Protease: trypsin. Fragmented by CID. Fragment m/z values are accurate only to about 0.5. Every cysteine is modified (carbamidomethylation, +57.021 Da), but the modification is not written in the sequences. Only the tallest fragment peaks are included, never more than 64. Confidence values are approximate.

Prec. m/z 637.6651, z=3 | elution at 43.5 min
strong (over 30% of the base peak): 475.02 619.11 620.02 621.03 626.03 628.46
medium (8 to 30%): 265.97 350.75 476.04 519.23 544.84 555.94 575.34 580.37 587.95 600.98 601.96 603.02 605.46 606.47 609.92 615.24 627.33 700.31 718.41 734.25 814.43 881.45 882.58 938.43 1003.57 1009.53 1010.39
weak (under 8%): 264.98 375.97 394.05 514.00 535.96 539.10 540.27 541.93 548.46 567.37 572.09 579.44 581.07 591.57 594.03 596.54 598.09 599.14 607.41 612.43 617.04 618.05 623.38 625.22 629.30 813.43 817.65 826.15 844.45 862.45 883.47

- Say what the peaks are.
  603.02 = y6 | 700.31 = y7 | 350.75 = y7++ | 814.43 = y8 | 535.96 = y11++ | 626.03 = b6 | 606.47 = b12++ | 734.25 = b15++ | 394.05 = b4-H2O

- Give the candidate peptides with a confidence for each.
  #1 EGKPVDTLEGANPASLANK | confident, 98%

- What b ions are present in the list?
  b6, b12 and b15.

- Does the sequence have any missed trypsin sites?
  None were missed.

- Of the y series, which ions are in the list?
  y6, y7, y8 and y11.

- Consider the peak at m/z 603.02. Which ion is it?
  The peak at m/z 603.02 comes from y6, that is, the last 6 residues (ASLANK), charge 1+.